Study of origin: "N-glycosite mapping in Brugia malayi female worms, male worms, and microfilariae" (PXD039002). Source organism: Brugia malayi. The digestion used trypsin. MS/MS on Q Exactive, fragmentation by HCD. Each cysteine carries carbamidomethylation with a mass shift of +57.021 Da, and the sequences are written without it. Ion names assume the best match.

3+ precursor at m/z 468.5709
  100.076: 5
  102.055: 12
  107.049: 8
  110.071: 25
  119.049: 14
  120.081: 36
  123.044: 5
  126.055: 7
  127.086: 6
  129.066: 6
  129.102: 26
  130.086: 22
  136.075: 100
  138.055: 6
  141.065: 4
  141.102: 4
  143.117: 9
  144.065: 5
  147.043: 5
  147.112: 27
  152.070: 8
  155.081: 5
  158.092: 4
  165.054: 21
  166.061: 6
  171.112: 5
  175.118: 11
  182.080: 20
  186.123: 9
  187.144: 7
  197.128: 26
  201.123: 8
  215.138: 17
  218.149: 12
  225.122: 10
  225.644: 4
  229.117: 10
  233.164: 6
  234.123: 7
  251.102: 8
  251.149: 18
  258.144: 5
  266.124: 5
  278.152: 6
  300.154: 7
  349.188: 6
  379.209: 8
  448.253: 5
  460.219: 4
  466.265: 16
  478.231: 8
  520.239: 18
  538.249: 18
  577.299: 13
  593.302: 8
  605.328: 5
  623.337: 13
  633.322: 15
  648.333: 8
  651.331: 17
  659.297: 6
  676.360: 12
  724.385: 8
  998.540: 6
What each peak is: 102.06 [immonium E] | 110.07 [immonium H] | 129.10 [y1-H2O] | 130.09 [y1-NH3] | 136.08 [immonium Y] | 147.11 [y1] | 251.15 [b2] | 278.15 [y2] | 300.15 [internal AVE] | 349.19 [y3] | 379.21 [b3] | 460.22 [y4-H2O] | 478.23 [y4] | 577.30 [y5] | 593.30 [b5] | 648.33 [y6]
Top hit: LHQVDYAVEAMK - 0.99
PTMs: none
Elemental formula: C62H98N16O19S
Theoretical neutral mass: 1402.6915 Da
Mass error: -0.4 ppm
Matched intensity: 39%
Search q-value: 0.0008
From protein: Proteasome subunit alpha type (bma-pas-6, A0A0K0J8C5)
Protein positions: 19-30
Species: Brugia malayi
Order not shown by the fragments: L1-H2, V4-D5